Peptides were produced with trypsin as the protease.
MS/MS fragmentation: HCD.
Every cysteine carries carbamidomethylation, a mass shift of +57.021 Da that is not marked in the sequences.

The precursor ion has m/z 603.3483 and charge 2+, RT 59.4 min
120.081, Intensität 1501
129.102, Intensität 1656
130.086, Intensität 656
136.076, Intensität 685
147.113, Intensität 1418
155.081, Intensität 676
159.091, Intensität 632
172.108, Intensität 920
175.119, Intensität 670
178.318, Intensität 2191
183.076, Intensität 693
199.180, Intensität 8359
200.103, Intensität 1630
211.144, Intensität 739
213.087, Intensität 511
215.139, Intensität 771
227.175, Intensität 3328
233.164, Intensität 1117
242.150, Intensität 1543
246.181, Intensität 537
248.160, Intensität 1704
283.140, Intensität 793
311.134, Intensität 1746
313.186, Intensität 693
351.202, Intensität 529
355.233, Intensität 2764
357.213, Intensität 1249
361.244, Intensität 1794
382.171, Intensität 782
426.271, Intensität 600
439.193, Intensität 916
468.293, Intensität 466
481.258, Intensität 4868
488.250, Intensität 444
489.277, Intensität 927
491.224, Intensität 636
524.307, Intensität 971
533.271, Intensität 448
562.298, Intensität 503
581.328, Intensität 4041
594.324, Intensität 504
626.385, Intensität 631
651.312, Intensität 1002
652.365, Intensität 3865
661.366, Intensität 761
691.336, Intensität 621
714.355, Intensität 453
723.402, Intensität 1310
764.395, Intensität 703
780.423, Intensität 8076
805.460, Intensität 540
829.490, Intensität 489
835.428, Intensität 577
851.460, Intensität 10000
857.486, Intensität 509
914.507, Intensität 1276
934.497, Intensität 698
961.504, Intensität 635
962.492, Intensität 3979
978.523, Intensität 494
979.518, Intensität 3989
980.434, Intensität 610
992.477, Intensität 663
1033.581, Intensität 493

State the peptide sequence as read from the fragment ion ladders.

For precursor m/z 603.3483 and charge 2+: neutral mass 1204.682 Da.

y ladder (C-terminus first), start = water + proton (19.018):
y1 147.113: +128.095 = K
y2 248.160: +101.047 = T
y3 361.244: +113.084 = L/I
y4 524.307: +163.063 = Y
y5 581.328: +57.021 = G
y6 652.365: +71.037 = A
y7 723.402: +71.037 = A
y8 780.423: +57.021 = G
y9 851.460: +71.037 = A
y10 979.518: +128.058 = Q
From the last y ion to the intact peptide (MH+): 226.17 = possibly L/I + L/I

b series, N-terminal end first, starting from the mass of a proton (1.007):
b2 227.175: +226.168 = possibly L/I + L/I
b3 355.233: +128.058 = Q
b4 426.271: +71.038 = A

Result: [226.168]QAGAAGYLTK, incomplete where a mass is shown. Mass does not tell L from I, so L stands for either.

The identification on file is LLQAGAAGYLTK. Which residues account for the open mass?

The gap of 226.168 is LL, calculated 226.168.
The whole peptide comes to 1204.682 Da, against 1204.682 measured.

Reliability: secure, 99%
Fragment ions: y1-18 (129.102), y1-17 (130.086), imm(Y) (136.076), y1 (147.113), int QA-28 (172.108), a2 (199.180), int QA (200.103), int LT (215.139), b2 (227.175), int LQ (242.150), y2 (248.160), int LQA (313.186), b3 (355.233), y3 (361.244), b4 (426.271), y10-18^2+ (481.258), y4 (524.307), y5 (581.328), y6 (652.365), y7 (723.402), y8 (780.423), y9 (851.460), y10-18 (961.504), y10-17 (962.492), y10 (979.518)